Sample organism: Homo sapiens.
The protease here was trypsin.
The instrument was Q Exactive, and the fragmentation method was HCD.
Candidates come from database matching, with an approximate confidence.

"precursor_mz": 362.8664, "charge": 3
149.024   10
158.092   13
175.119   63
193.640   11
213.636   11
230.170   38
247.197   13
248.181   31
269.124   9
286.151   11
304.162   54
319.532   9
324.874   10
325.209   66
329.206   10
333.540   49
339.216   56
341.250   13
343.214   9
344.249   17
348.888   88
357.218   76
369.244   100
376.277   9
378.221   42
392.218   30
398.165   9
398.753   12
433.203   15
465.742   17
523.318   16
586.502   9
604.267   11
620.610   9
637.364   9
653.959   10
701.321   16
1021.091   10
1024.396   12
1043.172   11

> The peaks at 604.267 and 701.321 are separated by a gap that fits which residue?
Delta = 97.054; match: proline (P) (residue mass 97.053).

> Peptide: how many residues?
Residue count: 7.

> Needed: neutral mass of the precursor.
1085.577 Da, i.e. (m/z − 1.00728) × 3.

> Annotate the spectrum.
- y1-NH3, 158.09
- y1, 175.12
- b1²⁺, 193.64
- whole tag, 230.17
- int(PGN), 269.12
- y2-H2O, 286.15
- y2, 304.16
- b5²⁺, 392.22
- int(PGNE), 398.17
- y3, 433.20
- b3-NH3, 523.32
- y5, 604.27
- b4-NH3, 637.36
- y6, 701.32

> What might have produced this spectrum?
[TMT6plex]-RPGNEER
Confidence: 99%

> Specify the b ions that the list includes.
b1 and b5.

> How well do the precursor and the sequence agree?
The calculated value is m/z 362.8666, and the resulting error is -0.6 ppm.

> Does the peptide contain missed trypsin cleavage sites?
No, none.